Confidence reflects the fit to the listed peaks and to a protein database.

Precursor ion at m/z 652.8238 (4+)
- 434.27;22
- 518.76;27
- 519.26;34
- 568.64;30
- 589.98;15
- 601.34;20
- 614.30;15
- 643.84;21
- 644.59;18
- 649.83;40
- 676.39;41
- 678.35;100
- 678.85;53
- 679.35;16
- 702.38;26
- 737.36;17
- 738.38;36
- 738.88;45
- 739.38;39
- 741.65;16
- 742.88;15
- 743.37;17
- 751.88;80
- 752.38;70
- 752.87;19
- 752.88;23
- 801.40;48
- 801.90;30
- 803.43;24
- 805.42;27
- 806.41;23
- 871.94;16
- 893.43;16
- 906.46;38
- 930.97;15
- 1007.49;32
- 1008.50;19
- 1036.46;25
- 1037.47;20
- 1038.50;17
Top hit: GKIVDRIDNDGDGFVTTEELKTW 0.99
Modified residues: none
Chemical formula: C114H178N30O40
Precursor mass error: -6.0 ppm
Explained intensity: 41%
Measured neutral mass: 2607.266 Da
Stretches of unproven order: G1-D12, E19-L20, K21-W23
Assignments:
434.27	y(3)
568.64	b(16)³⁺
649.83	b(12)²⁺
676.39	y(5)
678.35	b(13)²⁺
751.88	b(14)²⁺
801.40	b(15)²⁺
805.42	y(6)
893.43	b(17)-H2O²⁺
906.46	y(7)
1007.49	y(8)
1008.50	y(8)+i

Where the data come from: The sample analysed here came from Homo sapiens. Experimental condition: material: neural retina; clinical group: healthy (no visual impairment). Protease: chymotrypsin. Data acquired on timsTOF Pro 2. Fragment masses are of low resolution, good to about 0.5 m/z.